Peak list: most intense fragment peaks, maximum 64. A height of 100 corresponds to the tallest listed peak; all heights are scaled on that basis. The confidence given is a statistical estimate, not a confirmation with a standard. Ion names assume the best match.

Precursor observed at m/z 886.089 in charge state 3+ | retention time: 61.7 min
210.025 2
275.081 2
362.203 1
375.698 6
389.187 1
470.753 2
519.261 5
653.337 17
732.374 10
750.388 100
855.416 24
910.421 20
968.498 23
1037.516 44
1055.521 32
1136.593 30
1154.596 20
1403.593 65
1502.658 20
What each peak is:
m/z 750.388: y7
m/z 1403.593: y13
m/z 1037.516: b9-H2O
m/z 1055.521: b9
m/z 1136.593: b10-H2O
m/z 855.416: b7
m/z 968.498: b8
m/z 1154.596: b10
m/z 1502.658: y14
m/z 910.421: y8
m/z 653.337: y6
m/z 732.374: y7-H2O
m/z 375.698: y7++
m/z 519.261: b9-H2O++
m/z 362.203: y3
Peptide candidates:
  VYLHNNNISVVGSSDFC(+57.02)PPGHNTK (0.90)
PTMs: carbamidomethylation on C17
Molecular formula: C115H174N34O37S
Cleavages seen: 9 of 23
Source protein: Decorin (DCN, P07585)
Residues: 297-320
Neutral mass: 2655.245 Da
Order not fixed by the main ion series: V1-N7, G12-F16, P19-H21, N22-K24

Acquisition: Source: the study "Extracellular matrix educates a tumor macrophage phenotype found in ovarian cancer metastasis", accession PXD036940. The biological material was derived from Homo sapiens. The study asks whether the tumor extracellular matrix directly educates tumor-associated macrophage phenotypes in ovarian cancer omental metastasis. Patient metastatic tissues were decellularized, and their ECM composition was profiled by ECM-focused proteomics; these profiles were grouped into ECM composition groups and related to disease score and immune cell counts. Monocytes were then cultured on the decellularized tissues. Decellularized tissue sections; ECM enriched, solubilized in 8 M urea, reduced, alkylated, Lys-C and trypsin digested; label-free nanoUPLC-MS/MS (Orbitrap), Mascot search. Sample conditions: clinical group: ovarian cancer metastasis; extract: ECM enrichment, urea solubilization, trypsin digest. Digest: trypsin. The experiment used Q Exactive as its mass spectrometer.